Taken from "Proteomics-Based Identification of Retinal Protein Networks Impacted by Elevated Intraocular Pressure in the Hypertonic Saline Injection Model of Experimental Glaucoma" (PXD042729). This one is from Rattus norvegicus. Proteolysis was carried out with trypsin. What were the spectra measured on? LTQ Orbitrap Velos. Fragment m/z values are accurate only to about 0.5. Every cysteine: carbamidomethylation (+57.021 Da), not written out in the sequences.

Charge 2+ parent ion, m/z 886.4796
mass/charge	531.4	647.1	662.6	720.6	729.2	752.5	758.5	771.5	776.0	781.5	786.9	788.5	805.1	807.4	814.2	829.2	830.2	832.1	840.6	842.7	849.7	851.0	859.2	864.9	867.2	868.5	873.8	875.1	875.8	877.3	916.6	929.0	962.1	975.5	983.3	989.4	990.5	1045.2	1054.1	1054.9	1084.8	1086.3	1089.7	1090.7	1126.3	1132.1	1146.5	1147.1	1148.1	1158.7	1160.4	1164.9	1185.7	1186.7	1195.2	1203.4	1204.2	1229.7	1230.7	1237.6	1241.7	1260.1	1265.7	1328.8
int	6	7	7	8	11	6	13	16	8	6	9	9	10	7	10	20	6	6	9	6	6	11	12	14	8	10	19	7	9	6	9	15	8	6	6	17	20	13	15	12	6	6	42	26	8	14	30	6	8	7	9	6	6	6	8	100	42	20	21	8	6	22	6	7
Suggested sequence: DAEQVAELKQELSALK, 90%
Elemental formula: C76H130N20O28
Precursor error: +4.7 ppm
Intensity explained: 13%
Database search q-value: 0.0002
Taxon: Rattus norvegicus
Interpreted peaks:
ion	m/z
y5	531.4
y7 +QE	788.5
y8 +K	916.6
y10 +EL	1158.7
y11 +A	1229.7
y12 +V	1328.8
y13++ +Q	729.2
y15++ +AE	829.2
b11	1241.7
y7-NH3	771.5